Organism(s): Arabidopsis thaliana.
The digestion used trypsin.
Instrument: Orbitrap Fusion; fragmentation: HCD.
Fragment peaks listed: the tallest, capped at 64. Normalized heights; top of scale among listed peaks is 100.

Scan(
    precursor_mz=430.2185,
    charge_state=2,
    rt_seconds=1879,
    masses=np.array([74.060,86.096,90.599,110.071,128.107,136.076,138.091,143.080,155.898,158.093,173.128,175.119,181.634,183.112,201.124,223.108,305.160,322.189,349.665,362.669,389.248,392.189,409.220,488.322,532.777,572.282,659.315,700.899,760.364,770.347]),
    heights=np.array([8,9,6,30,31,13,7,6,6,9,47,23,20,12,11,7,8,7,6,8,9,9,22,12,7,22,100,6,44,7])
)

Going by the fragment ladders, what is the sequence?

For the precursor at m/z 430.2185 in charge state 2+, the neutral mass is 858.422 Da.

y ladder, starting at 19.018 for water plus a proton, read from the C-terminus:
y1 175.119: +156.101 = R
y2 322.189: +147.070 = F
y3 409.220: +87.031 = S
y4 572.282: +163.062 = Y
y5 659.315: +87.033 = S
y6 760.364: +101.049 = T
Subtract the last y ion from the whole peptide (MH+): 99.07 = V

Answer: the peptide is VTSYSFR, with calculated mass 858.424 Da.

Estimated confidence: 99%
Identified fragments:
- imm. T, 74.06
- imm. Y, 136.08
- y1-NH3, 158.09
- a2, 173.13
- y1, 175.12
- b2-H2O, 183.11
- b2, 201.12
- y2-NH3, 305.16
- y2, 322.19
- y3-NH3, 392.19
- y3, 409.22
- y4, 572.28
- y5, 659.32
- y6, 760.36